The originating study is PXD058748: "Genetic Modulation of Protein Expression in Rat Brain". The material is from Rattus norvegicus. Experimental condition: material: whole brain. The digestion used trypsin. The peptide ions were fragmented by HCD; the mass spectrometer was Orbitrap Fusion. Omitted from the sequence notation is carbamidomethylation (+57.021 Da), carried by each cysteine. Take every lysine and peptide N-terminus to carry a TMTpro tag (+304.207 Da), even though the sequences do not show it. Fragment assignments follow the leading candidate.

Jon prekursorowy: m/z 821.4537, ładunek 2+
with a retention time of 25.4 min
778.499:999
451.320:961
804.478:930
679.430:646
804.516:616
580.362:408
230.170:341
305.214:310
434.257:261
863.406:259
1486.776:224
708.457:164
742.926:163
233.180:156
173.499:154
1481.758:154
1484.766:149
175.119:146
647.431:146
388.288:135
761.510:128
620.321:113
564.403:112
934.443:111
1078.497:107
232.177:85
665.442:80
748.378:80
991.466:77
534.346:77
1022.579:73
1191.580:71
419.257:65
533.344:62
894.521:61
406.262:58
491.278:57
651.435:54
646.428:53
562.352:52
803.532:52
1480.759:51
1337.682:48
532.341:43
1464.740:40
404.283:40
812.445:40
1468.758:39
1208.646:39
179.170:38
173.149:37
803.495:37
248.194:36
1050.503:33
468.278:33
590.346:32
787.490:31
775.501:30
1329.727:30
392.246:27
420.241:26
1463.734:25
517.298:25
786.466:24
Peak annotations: [(451.320, "y1+ +K"), (564.403, "y2+ +L"), (651.435, "y3+ +S"), (708.457, "y4+ +G"), (894.521, "y6+ +DA"), (1022.579, "y7+ +Q"), (1208.646, "y9+ +GE"), (434.257, "b1+ +E"), (491.278, "b2+ +G"), (620.321, "b3+ +E"), (748.378, "b4+ +Q"), (863.406, "b5+ +D"), (934.443, "b6+ +A"), (991.466, "b7+ +G"), (1078.497, "b8+ +S"), (1191.580, "b9+ +L"), (406.262, "a1+"), (1050.503, "a8+"), (812.445, "parent-H2O++"), (305.214, "cleaved tag")]
Proposed peptide: EGEQDAGSLK, 99%
Modifications: only the fixed ones; Molecular formula: C57[13C]14H118N14[15N]4O25; Theoretical neutral mass: 1640.8867 Da; Precursor error: +3.8 ppm; Bonds covered: 9 of 9; Measured neutral mass: 1640.893 Da